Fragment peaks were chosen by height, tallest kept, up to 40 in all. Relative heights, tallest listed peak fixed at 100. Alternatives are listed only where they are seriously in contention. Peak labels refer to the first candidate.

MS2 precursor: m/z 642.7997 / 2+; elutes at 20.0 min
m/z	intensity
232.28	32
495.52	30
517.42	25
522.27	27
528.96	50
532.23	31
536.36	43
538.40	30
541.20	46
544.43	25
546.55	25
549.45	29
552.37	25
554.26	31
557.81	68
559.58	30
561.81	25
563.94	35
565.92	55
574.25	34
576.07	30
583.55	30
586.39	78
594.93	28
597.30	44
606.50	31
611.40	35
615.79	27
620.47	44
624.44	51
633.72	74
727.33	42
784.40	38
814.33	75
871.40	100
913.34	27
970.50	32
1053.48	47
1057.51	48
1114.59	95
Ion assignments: 232.28 is y2, 541.20 is y5, 557.81 is y11++, 586.39 is y12++, 633.72 is parent-H2O++, 727.33 is y6, 784.40 is y7, 871.40 is y8, 970.50 is y9, 1053.48 is b11, 1057.51 is y10, 1114.59 is y11
Plausible peptides: {"LGGSVSGE[+57.0215]HGDGR": "40%", "[+57.0215]-LGGSVSGEHGDGR": "15%"}
The site of the modification is ambiguous.

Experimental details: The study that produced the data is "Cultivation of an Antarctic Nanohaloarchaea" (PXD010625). Cell pellet bead-beaten in RIPA buffer; proteins separated on 3-8% Tris-acetate gel, silver-stained, sliced by size range, reduced, alkylated, trypsin-digested in gel; nanoLC-MS/MS on Orbitrap Fusion Lumos. Recorded for this sample: run type: fraction series; organism: Candidatus Nanohaloarchaeum antarcticus with Halorubrum lacusprofundi (enrichment co-culture); material: cells (whole cell protein extract); extract: SDS-PAGE gel slice, in-gel trypsin digest; fraction: gel slice 95-175 kDa. The proteins had been digested by trypsin. Mass spectrometer: Orbitrap Fusion Lumos. MS2 resolution: low (0.5 m/z tolerance).